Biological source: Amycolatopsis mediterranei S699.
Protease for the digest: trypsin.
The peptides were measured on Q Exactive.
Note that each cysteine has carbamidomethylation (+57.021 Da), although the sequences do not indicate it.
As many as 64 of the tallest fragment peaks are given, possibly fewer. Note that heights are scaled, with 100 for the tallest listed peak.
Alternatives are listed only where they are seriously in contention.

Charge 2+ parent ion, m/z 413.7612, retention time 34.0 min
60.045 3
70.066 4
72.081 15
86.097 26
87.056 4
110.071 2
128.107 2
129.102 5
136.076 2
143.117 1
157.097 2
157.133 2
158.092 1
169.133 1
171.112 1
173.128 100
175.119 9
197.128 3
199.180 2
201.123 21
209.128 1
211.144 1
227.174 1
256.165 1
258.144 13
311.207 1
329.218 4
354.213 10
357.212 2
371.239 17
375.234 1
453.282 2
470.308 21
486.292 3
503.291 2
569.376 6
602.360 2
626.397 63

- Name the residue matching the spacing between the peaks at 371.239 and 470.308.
  The distance between the peaks is 99.069, which fits the residue mass of valine (V), 99.068.

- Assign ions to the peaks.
  y1	175.119
y3	371.239
y4	470.308
y5	569.376
y6	626.397
b2	201.123
b3	258.144
b4	357.212
y1-17	158.092
y3-17	354.213
y4-17	453.282
a1	60.045
a2	173.128
a4	329.218
GV-28 internal	129.102
LG-28 internal	143.117
GV internal	157.097
VP-28 internal	169.133
LG internal	171.112
VP internal	197.128
GVV internal	256.165
imm. P	70.066
imm. V	72.081
imm. L/I	86.097

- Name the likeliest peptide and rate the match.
  SLGVVPVR - 99%

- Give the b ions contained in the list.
  b2, b3 and b4.

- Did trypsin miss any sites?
  No missed cleavages.